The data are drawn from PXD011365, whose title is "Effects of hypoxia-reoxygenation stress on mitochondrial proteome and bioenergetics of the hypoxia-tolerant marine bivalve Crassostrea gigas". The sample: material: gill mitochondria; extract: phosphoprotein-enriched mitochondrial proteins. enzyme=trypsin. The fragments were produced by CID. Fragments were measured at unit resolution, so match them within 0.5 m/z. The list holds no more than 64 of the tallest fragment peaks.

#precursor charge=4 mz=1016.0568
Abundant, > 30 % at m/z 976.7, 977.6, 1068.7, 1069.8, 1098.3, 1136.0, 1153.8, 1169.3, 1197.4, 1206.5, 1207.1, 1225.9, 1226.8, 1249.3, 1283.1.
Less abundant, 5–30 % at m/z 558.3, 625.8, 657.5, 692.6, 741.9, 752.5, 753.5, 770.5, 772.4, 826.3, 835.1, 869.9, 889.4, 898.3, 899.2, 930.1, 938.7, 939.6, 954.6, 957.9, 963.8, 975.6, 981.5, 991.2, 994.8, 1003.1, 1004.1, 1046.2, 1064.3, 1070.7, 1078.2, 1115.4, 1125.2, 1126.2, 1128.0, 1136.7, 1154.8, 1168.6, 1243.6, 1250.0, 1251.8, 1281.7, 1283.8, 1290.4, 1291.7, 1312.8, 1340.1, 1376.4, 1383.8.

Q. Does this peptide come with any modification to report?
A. No, none.

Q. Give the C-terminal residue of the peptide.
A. K, lysine.

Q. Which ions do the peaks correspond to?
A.
ion	m/z
y7	772.4
y18(2+)	976.7
y20(2+) +LA	1068.7
y21(2+) +L	1125.2
y22(2+) +G	1153.8
y23(2+) +S	1197.4
y24(2+) +G	1225.9
y25(2+) +E	1290.4
y26(2+) +V	1340.1
y32(3+)	1098.3
y33(3+) +L	1136.0
y35(3+) +LV	1206.5
y36(3+) +Q	1249.3
y37(3+) +T	1283.1
b5	558.3
b7 +VL	770.5
b12	1312.8
b13 +A	1383.8
b19(2+)	963.8
b7-H2O	752.5
b9-H2O	981.5
b19-H2O(2+)	954.6

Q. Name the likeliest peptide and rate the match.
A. NTTQLVLTQAEIAVEGSGLLAPQTIDISSPIKPGDEVKK
ID confidence: confident, 99%
Close rivals: n/a

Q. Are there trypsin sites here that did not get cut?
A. The count is 1, after K38.

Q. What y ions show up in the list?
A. y7, y18, y20, y21, y22, y23, y24, y25, y26, y32, y33, y35, y36 and y37.